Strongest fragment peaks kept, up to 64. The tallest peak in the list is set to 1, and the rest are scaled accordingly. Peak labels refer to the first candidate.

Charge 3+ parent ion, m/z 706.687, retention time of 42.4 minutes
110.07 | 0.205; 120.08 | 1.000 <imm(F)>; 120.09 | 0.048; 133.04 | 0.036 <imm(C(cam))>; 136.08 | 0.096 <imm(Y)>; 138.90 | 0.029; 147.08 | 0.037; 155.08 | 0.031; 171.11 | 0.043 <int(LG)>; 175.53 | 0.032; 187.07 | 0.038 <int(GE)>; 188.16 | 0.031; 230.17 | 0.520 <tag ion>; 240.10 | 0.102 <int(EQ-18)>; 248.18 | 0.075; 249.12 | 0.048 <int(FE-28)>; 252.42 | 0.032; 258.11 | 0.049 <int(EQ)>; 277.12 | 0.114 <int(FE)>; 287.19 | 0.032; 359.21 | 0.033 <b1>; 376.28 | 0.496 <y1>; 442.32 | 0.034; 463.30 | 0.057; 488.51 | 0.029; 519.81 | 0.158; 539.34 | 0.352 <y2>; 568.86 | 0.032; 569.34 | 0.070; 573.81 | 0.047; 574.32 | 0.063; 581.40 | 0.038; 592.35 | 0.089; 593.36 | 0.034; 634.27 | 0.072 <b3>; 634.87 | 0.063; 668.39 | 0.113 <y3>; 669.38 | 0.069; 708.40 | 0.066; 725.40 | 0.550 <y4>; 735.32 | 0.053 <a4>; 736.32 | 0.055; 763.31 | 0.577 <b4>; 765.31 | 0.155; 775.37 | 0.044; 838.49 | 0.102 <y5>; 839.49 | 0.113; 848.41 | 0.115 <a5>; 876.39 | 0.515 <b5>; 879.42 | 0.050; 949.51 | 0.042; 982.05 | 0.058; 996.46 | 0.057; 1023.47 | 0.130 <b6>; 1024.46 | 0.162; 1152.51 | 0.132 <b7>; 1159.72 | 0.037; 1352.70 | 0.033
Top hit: [TMT6plex]-Q[Deamidated]N[Deamidated]C[Carbamidomethyl]ELFEQLGEYK[TMT6plex] [99%]
Mods: a TMT 6/10/11-plex tag on the N-terminus, deamidation on Q1, deamidation on N2, carbamidomethylation on C3 and a TMT 6/10/11-plex tag on K13; Molecular formula: C88[13C]8H146N18[15N]2O31S; Monoisotopic mass: 2117.0393 Da; Matched intensity: 71%; Bond coverage: 11 of 12; From protein: Albumin (ALB, P02768); Protein positions: 414-426; Precursor neutral mass: 2117.039 Da

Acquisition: Sample source (organism): Homo sapiens. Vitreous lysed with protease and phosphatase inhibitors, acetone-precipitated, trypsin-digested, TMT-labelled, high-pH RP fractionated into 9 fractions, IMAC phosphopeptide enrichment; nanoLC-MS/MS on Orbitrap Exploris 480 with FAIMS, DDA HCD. Experimental condition: material: vitreous humor. The protease here was trypsin. Fragmentation: HCD; instrument: Orbitrap Exploris 480.